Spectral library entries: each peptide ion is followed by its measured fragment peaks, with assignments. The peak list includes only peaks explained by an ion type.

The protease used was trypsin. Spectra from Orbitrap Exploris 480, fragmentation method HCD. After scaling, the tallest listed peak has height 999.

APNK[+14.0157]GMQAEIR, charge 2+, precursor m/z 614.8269
141.102 382 a2
158.092 72 y1-NH3
169.097 187 b2
175.119 458 y1
212.103 97 internal-PN
257.160 72 internal-NK[+14.0157]
265.130 78 b3-H2O
266.113 34 b3-NH3
271.177 96 y2-NH3
283.140 58 b3
288.203 869 y2
354.213 147 internal-PNK[+14.0157]
408.221 34 b4-NH3
417.244 27 y3
425.251 66 b4
471.233 66 b9++
473.761 331 y8++
482.271 60 b5
488.282 77 y4
522.266 103 y9-NH3++
530.782 238 y9++
570.797 110 y10-NH3++
579.308 999 y10++
599.313 33 y5-NH3
605.821 152 prec-H2O++
606.315 332 prec-NH3++
741.371 74 b7
747.382 151 y6
787.383 31 y7-NH3
804.404 891 y7
812.408 99 b8
913.451 60 a9
941.450 363 b9
946.514 230 y8
1026.538 30 a10
1054.533 82 b10
1060.557 314 y9
1157.608 33 y10
Probability: 90%